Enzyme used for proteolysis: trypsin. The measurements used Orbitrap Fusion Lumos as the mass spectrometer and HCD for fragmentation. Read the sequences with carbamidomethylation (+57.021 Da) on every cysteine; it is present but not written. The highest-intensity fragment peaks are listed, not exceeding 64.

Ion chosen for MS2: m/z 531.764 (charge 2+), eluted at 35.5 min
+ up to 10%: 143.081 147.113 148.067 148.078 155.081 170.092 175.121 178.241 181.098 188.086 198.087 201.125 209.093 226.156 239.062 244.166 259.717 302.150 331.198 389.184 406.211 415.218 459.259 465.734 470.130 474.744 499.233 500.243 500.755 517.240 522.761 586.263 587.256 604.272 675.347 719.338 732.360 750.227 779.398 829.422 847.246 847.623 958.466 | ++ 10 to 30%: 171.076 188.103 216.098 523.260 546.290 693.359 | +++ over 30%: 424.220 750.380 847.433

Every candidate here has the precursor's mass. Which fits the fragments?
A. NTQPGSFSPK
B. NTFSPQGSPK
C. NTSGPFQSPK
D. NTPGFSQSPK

D

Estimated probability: 99%
Peak labels: y1 at 147.11, int. PG at 155.08, a2 at 188.10, b2-H2O at 198.09, b2 at 216.10, y2-H2O at 226.16, y2 at 244.17, int. PGF at 302.15, y3 at 331.20, int. PGFS at 389.18, y8-H2O++ at 415.22, y8++ at 424.22, y4 at 459.26, y9-H2O++ at 465.73, y9++ at 474.74, b5-H2O at 499.23, b5 at 517.24, p-H2O++ at 522.76, y5 at 546.29, b6-H2O at 586.26, b6 at 604.27, y6-H2O at 675.35, y6 at 693.36, y7 at 750.38, y8-H2O at 829.42, y8 at 847.43